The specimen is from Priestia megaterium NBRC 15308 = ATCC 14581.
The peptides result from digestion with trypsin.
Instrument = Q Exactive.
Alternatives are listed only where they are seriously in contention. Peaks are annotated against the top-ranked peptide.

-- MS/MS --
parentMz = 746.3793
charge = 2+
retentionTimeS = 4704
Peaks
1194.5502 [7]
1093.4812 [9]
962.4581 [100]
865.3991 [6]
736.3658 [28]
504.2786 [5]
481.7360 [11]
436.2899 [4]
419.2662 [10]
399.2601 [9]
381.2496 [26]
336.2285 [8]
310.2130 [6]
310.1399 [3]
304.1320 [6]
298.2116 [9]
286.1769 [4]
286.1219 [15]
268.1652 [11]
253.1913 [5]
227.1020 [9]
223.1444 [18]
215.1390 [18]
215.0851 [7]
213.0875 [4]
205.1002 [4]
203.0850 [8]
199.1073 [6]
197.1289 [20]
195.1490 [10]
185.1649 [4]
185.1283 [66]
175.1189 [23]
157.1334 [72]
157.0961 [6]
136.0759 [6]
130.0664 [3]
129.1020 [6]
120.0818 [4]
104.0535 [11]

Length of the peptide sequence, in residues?
13 amino acid residues.

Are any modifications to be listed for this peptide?
No, none.

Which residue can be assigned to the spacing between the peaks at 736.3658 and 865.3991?
A difference of 129.0333 is observed; it matches glutamate (E), residue mass 129.0426.

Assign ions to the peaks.
175.1189 is y1; 504.2786 is y4; 736.3658 is y6; 865.3991 is y7; 962.4581 is y8; 481.7360 is y8++; 1194.5502 is y10; 185.1283 is b2; 298.2116 is b3; 399.2601 is b4; 381.2496 is b4-H2O; 157.1334 is a2; 197.1289 is internal LT-H2O; 199.1073 is internal PE-CO; 215.1390 is internal LT; 227.1020 is internal PE; 104.0535 is immonium M

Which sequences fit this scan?
AILTMPETMSIER [99%]

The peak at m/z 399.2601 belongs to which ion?
Assignment for m/z 399.2601: b4, i.e. the first 4 residues (AILT), charge 1+.